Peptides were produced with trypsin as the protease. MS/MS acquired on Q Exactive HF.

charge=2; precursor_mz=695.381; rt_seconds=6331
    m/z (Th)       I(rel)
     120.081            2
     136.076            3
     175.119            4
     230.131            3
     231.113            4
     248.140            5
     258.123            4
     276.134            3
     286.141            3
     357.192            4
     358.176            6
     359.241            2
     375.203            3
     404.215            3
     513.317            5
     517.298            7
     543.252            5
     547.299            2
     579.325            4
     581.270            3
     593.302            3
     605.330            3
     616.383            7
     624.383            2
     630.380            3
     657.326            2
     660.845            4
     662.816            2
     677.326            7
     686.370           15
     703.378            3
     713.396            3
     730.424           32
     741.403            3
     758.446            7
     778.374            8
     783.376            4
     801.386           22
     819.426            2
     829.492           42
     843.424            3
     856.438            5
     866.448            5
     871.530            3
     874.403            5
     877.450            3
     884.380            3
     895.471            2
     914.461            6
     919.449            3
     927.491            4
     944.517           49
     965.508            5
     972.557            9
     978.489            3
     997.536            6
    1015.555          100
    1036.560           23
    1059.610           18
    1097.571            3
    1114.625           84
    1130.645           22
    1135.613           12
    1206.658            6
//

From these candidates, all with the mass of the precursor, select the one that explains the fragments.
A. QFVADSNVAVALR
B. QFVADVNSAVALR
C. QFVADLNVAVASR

Choice B (QFVADVNSAVALR). Matched b and y ions by option: 8 for A, 10 for B and 7 for C.

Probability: 0.99
Fragment assignments: {"y10": 1015.555, "y11": 1114.625, "y9": 944.517, "y8": 829.492, "y7": 730.424, "p-H2O(2+)": 686.370, "y6": 616.383, "y10-H2O": 997.536, "b3-NH3": 358.176, "a2": 248.140, "y9-NH3": 927.491, "y1": 175.119, "b2-H2O": 258.123, "b3-H2O": 357.192, "y7-NH3": 713.396, "b3": 375.203, "b2": 276.134, "internal-VAD": 286.141, "imm(F)": 120.081, "y3": 359.241}
Probably co-isolated: YPASTIQILGAEK, 2+, precursor 695.88. Ions: y4 404.215, y5 517.298, y6 630.380, y7 758.446, y8 871.530, y10 1059.610, y11 1130.645